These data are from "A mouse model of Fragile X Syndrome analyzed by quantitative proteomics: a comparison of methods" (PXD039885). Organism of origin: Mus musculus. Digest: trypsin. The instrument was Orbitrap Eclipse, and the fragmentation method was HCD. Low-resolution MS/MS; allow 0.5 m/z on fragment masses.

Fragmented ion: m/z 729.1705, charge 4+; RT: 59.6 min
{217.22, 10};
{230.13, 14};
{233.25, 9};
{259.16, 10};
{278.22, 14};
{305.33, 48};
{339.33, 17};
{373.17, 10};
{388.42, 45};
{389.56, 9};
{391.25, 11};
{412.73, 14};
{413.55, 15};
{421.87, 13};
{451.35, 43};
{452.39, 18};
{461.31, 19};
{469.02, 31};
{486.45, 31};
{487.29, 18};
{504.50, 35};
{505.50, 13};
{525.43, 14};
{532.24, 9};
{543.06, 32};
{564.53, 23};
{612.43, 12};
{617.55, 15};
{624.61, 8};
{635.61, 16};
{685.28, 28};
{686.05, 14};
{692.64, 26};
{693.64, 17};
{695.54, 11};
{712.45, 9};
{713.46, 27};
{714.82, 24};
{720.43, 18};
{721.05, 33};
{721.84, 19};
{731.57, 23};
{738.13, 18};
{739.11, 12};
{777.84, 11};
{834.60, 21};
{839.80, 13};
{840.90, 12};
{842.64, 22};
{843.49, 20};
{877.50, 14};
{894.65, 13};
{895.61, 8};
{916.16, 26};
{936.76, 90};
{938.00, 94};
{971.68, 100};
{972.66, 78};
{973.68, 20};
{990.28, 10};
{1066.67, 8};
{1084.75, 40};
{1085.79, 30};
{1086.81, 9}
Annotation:
  451.35 y1
  564.53 y2
  635.61 y3
  692.64 y4
  839.80 y5
  936.76 y6
  469.02 y6(2+)
  685.28 y7(2+)
  525.43 b2
  612.43 b3
  713.46 b4
  842.64 b5
  971.68 b6
  1084.75 b7
  543.06 b7(2+)
  624.61 b8(2+)
  738.13 b10(2+)
  617.55 y3-H2O
  695.54 b4-H2O
  1066.67 b7-H2O
  452.39 y1+i
  972.66 b6+i
  1085.79 b7+i
Proposed peptide: [TMTpro]-GYSTEEIYNLAK[TMTpro]PFGALK[TMTpro] [99%]
Precursor error: +2.0 ppm | Matched intensity: 47% | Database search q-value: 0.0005 | Measured neutral mass: 2912.653 Da | Order taken from the database: G1-Y2, N9-L10